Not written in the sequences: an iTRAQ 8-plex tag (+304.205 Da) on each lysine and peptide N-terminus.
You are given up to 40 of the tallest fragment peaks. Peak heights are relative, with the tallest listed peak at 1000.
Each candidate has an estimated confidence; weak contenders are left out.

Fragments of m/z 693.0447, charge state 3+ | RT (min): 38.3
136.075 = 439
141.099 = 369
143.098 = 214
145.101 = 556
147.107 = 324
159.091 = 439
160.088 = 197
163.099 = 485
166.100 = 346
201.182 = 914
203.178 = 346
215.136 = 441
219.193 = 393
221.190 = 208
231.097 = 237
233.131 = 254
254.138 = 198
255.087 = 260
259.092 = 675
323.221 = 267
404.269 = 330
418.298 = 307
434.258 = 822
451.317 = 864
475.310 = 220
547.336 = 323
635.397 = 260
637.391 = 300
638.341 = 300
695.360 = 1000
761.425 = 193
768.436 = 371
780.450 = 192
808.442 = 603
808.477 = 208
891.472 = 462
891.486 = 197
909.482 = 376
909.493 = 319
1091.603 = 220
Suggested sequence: EGFGLTVTEAMWK, near certain, 99%
Elemental formula: C81[13C]14H149N21[15N]2O26S; Calculated mass: 2076.1175 Da; Mass error: -2.5 ppm; Explained intensity: 36%; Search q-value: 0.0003; Protein match: Glycosyl transferase family 1 (TEU_03525, A0A097QSQ3); Residues: 324-336; Neutral mass: 2076.112 Da; Residues whose order the peaks leave open: G2-F3, V7-A10
Peak identities: 159.091 is immonium W; 434.258 is b1; 451.317 is y1; 637.391 is y2; 638.341 is b3; 695.360 is b4; 768.436 is y3; 780.450 is a5; 808.442 is b5; 891.486 is b6-18; 909.493 is b6; 1091.603 is b8-18

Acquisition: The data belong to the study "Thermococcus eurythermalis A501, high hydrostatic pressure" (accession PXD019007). Sample from Thermococcus eurythermalis. The sample: strain: A501; material: cells; medium: Thermococcales rich medium; genome: CP008887-CP008888. Proteolytic enzyme: trypsin. Data acquired on TripleTOF 5600.